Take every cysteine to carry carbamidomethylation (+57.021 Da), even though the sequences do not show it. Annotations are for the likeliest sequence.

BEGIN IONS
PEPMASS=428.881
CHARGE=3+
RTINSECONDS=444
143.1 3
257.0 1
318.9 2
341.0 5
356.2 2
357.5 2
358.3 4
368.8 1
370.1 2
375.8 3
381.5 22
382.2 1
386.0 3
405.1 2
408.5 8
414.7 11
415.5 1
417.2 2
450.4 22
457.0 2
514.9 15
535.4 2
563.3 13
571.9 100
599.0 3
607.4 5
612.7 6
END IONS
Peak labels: 143.1 (b2), 381.5 (y10 3+), 386.0 (b4), 414.7 (y7 2+), 450.4 (y8 2+), 514.9 (y9 2+), 571.9 (y10 2+)
Call: AANEAPAAEERR
Probability: 0.90
PTMs: none
Elemental formula: C51H85N19O20
Matched intensity: 72%
Bond coverage: 4 of 11

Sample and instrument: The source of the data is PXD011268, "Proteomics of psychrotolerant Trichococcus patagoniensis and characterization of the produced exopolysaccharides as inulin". In terms of species, the sample is from Trichococcus patagoniensis. Digestion was done with trypsin. Instrument and fragmentation method: LTQ Orbitrap, CID. MS2 resolution: low (0.5 m/z tolerance).